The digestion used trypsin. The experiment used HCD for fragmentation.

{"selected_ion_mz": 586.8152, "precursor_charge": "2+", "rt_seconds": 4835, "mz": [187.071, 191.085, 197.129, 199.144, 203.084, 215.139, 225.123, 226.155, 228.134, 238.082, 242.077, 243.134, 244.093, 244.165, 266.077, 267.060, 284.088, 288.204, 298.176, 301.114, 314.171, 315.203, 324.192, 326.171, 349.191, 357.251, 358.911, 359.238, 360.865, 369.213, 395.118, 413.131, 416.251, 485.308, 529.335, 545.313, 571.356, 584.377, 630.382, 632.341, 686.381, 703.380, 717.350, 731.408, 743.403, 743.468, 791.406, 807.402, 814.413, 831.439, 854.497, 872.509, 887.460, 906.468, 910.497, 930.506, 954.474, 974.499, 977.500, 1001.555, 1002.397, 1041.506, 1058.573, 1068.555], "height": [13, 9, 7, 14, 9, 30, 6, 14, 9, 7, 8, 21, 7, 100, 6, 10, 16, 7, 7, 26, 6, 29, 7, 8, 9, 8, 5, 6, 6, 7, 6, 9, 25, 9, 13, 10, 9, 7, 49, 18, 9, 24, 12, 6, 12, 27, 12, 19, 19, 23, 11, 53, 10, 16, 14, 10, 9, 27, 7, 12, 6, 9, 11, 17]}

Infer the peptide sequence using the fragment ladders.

Neutral precursor mass: 1171.616 Da, from m/z 586.8152 at charge 2+.

We read the y series from the C-terminus, starting from water plus a proton (19.018):
y2 244.165: +225.147 = a gap that fits K + P (order open)
y3 315.203: +71.038 = A
y4 416.251: +101.048 = T
y5 529.335: +113.084 = L/I
y6 630.382: +101.047 = T
y7 743.468: +113.086 = L/I
y8 872.509: +129.041 = E
y9 1001.555: +129.046 = E
y10 1058.573: +57.018 = G
Step from the last y ion to MH+: 114.05 = N

Result: NGEELTLTA<gap 225.147>, incomplete where a mass is shown. Leu and Ile weigh the same, so both are written L.

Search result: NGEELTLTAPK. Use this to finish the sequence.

225.147 Da is PK, whose residues add up to 225.148.
Calculated mass 1171.608 Da; observed 1171.616 Da.

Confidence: fairly high
Labelled peaks: y2 = 244.165; y8 = 872.509; y6 = 630.382; internal-LT = 215.139; y3 = 315.203; y7 = 743.468; b3 = 301.114; y4 = 416.251; internal-EL = 243.134; b3-NH3 = 284.088; y2-H2O = 226.155; y5 = 529.335; internal-GE = 187.071; y9 = 1001.555; y8-H2O = 854.497; y10 = 1058.573; b4-NH3 = 413.131; internal-LT-H2O = 197.129; y3-NH3 = 298.176; internal-EL-H2O = 225.123
Probable second peptide in the scan: VVDQM[+15.9949]VGALPK, 2+, precursor 586.82. Ions: b2 = 199.144; b3 = 314.171; y3 = 357.251; y5 = 485.308; y6 = 584.377; y7 = 731.408; y9 = 974.499